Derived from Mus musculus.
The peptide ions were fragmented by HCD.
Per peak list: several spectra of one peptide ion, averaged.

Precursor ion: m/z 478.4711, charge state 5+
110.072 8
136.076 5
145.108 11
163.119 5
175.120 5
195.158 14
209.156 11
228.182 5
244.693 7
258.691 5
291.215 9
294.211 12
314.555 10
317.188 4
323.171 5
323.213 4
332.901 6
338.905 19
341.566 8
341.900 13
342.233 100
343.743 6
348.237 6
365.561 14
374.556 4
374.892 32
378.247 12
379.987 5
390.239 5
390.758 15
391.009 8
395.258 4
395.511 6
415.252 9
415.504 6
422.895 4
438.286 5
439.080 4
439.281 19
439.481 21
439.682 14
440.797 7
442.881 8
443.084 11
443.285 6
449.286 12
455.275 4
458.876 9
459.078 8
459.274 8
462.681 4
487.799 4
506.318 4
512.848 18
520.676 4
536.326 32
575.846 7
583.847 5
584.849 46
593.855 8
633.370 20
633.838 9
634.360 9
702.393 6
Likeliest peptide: (itraq4)-K(itraq4)VAVVRT(ph)PPK(itraq4)S(ph)PSASK(itraq4)
Estimated confidence: almost certain, 99%
Alternative assignments: none
PTMs: an iTRAQ 4-plex tag on the N-terminus, an iTRAQ 4-plex tag on K1, phosphorylation on T7, an iTRAQ 4-plex tag on K10, phosphorylation on S11 and an iTRAQ 4-plex tag on K16; Bond coverage: 10 of 15; Order not shown by the fragments: V5-R6, P8-S11, P12-S13
Peak labels: 291.215 [y(1) +K(itraq4)], 378.247 [y(2) +S], 449.286 [y(3) +A], 633.370 [y(5) +PS], 317.188 [y(5)++], 633.838 [y(9)++], 422.895 [y(9)+++], 209.156 [b(1)++ +(itraq4)-K(itraq4)], 258.691 [b(2)++ +V], 294.211 [b(3)++ +A], 343.743 [b(4)++ +V], 314.555 [b(6)+++ +VR], 374.892 [b(7)+++ +T(ph)], 702.393 [y(6)-H3PO4], 487.799 [y(7)-H3PO4++], 584.849 [y(9)-H3PO4++], 512.848 [b(7)-H3PO4++], 458.876 [parent-H3PO4^5], 145.108 [intact tag], 459.078 [parent-H3PO4^5 iso1], 459.274 [parent-H3PO4^5 iso2]